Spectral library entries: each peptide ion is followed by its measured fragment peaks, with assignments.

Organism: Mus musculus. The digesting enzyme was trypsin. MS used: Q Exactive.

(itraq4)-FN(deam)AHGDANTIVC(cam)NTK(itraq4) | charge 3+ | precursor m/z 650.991
110.071 ... 10 <imm(H)>; 145.108 ... 23 <cleaved tag>; 159.091 ... 4; 163.118 ... 5; 175.119 ... 19; 188.151 ... 9
216.146 ... 13; 228.182 ... 4; 246.157 ... 6; 291.215 ... 36 <y1>; 308.154 ... 9 <b4++>; 317.194 ... 10
336.664 ... 5 <b5++>; 345.225 ... 5; 349.199 ... 8; 381.152 ... 4 <internal-N(deam)AHG>; 392.263 ... 15 <y2>; 394.178 ... 37 <b6++>
402.211 ... 8; 407.205 ... 10 <b2>; 418.242 ... 13; 428.226 ... 12; 429.696 ... 12 <b7++>; 446.237 ... 27
462.283 ... 6; 464.208 ... 4; 472.720 ... 5; 476.267 ... 10; 478.242 ... 9 <b3>; 486.718 ... 17 <b8++>
489.280 ... 12 <y3-NH3>; 490.282 ... 18; 506.306 ... 13 <y3>; 508.258 ... 12; 515.227 ... 5; 516.327 ... 8
528.236 ... 22 <b9-H2O++>; 537.241 ... 5 <b9++>; 540.290 ... 27; 541.293 ... 100; 575.332 ... 5; 587.306 ... 5
615.309 ... 6; 618.321 ... 5; 632.302 ... 26; 633.290 ... 11; 634.334 ... 5; 641.839 ... 5
649.312 ... 5 <y4-NH3>; 666.337 ... 30 <y4>; 758.394 ... 19; 765.406 ... 23 <y5>; 787.350 ... 8 <b6>; 795.418 ... 5
837.436 ... 5; 838.420 ... 11; 855.447 ... 97; 858.392 ... 5 <b7>; 972.424 ... 5 <b8>; 984.489 ... 7
1085.536 ... 18; 1091.532 ... 5; 1138.571 ... 4; 1156.572 ... 30
Reliability: 98%

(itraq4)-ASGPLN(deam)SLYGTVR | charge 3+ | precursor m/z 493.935
101.071 ... 6; 110.071 ... 12; 120.081 ... 16; 127.087 ... 6; 136.076 ... 79 <imm(Y)>; 145.108 ... 24 <cleaved tag>
158.092 ... 12 <y1-NH3>; 163.118 ... 12; 173.128 ... 9; 175.071 ... 6; 175.119 ... 52 <y1>; 195.159 ... 9
196.100 ... 6; 209.156 ... 12; 216.146 ... 7 <b1>; 229.130 ... 5; 240.134 ... 6; 249.159 ... 9
251.701 ... 10; 257.161 ... 7 <y2-NH3>; 265.699 ... 10; 291.215 ... 64; 303.178 ... 6 <b2>; 322.139 ... 6 <internal-YGT>
325.235 ... 38; 337.151 ... 7; 339.233 ... 23; 347.203 ... 7; 349.199 ... 6; 360.200 ... 100 <b3>
374.769 ... 6; 375.235 ... 6 <y3>; 415.228 ... 7 <y4-NH3>; 432.256 ... 66 <y4>; 435.268 ... 10; 438.283 ... 8
457.253 ... 6 <b4>; 460.288 ... 20; 484.266 ... 11; 488.284 ... 6; 510.310 ... 10; 512.263 ... 23
542.343 ... 20 <a5>; 564.311 ... 6; 570.337 ... 28 <b5>; 575.314 ... 14; 578.294 ... 7 <y5-NH3>; 587.365 ... 6
595.320 ... 84 <y5>; 600.348 ... 8; 625.348 ... 10; 639.358 ... 8; 651.347 ... 9; 667.358 ... 6 <b6-H2O>
677.459 ... 6; 685.365 ... 15 <b6>; 686.347 ... 8; 703.374 ... 14; 708.404 ... 25 <y6>; 754.386 ... 20 <b7-H2O>
772.396 ... 13 <b7>; 795.436 ... 14 <y7>; 802.440 ... 9; 910.463 ... 15 <y8>
Reliability: 99%